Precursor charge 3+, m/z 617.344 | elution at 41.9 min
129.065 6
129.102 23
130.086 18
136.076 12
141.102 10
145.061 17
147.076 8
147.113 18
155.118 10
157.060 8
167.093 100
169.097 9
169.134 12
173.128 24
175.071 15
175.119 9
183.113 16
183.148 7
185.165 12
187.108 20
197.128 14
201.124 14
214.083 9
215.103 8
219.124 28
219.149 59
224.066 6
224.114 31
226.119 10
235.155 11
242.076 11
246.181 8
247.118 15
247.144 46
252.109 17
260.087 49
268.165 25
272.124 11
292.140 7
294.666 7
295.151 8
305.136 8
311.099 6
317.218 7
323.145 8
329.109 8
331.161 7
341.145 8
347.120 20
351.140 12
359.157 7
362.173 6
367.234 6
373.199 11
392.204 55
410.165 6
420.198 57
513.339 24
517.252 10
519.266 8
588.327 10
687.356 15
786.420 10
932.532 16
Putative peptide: LSSGDVFVIPAGH(+57.02)PVAVK
Reliability: long shot
Alternative assignments: none found
Observed mass: 1849.010 Da
Marked peaks: 147.113: y1, 246.181: y2, 317.218: y3, 513.339: y5, 932.532: y9, 201.124: b2, 129.102: y1-H2O, 130.086: y1-NH3, 183.113: b2-H2O, 173.128: a2

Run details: Proteins were digested with trypsin. Fragmentation used: HCD.